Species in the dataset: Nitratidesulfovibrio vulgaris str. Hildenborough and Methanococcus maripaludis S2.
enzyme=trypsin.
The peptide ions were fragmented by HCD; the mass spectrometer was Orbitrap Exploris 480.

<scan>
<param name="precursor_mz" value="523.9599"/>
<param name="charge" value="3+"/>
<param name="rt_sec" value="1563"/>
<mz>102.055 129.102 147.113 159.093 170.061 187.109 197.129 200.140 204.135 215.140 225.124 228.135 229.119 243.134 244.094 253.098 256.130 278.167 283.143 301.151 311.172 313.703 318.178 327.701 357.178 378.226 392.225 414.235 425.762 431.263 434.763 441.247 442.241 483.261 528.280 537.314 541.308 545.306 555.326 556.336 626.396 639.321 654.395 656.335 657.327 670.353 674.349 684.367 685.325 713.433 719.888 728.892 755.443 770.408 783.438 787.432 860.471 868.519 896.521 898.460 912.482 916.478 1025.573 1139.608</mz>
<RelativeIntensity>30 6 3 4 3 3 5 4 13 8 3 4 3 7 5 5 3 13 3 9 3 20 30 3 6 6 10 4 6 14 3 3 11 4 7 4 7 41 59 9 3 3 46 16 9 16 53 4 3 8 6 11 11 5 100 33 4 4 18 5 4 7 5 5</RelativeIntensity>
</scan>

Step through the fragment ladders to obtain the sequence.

Neutral precursor mass: 1568.858 Da, from m/z 523.9599 at charge 3+.

y fragments, read from the C-terminus, starting with one water and one proton (19.018):
y1 147.113: +128.095 = K
y2 204.135: +57.022 = G
y3 318.178: +114.043 = N
y4 431.263: +113.085 = L/I
y5 545.306: +114.043 = N
y6 674.349: +129.043 = E
y7 787.432: +113.083 = L/I
y8 916.478: +129.046 = E
From the final y ion to the full peptide (MH+): 653.39 = a stretch of undetermined residues

b series, reading in from the N-terminus, initial value a proton (1.007):
b? 555.326: +554.319 = a stretch of undetermined residues
b? 654.395: +99.069 = V
b? 783.438: +129.043 = E
b? 896.521: +113.083 = L/I
b? 1025.573: +129.052 = E
b? 1139.608: +114.035 = N

These singly charged ions give only part of the sequence: <554.319>VELENLNGK. Mass does not tell L from I, so L stands for either.

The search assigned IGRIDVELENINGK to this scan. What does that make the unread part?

Gap 554.319 -> IGRID (554.318)
Its calculated mass is 1568.852 Da, and the precursor gives 1568.858.

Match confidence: almost certain
Annotated peaks:
102.055 → imm. E
129.102 → y1-H2O+
147.113 → y1+
187.109 → y2-NH3+
200.140 → internal-NI-CO
204.135 → y2+
215.140 → internal-EL-CO
225.124 → internal-EL-H2O
228.135 → internal-NI
229.119 → internal-ID
243.134 → internal-EL
244.094 → internal-EN
278.167 → b5++
301.151 → y3-NH3+
318.178 → y3+
327.701 → b6++
357.178 → internal-LEN
392.225 → b7++
414.235 → y4-NH3+
431.263 → y4+
442.241 → internal-GRID
528.280 → y5-NH3+
537.314 → b5-H2O+
545.306 → y5+
555.326 → b5+
626.396 → a6+
654.395 → b6+
656.335 → y6-H2O+
657.327 → y6-NH3+
674.349 → y6+
719.888 → y13-H2O++
728.892 → y13++
755.443 → a7+
770.408 → y7-NH3+
783.438 → b7+
787.432 → y7+
896.521 → b8+
898.460 → y8-H2O+
916.478 → y8+
1025.573 → b9+
1139.608 → b10+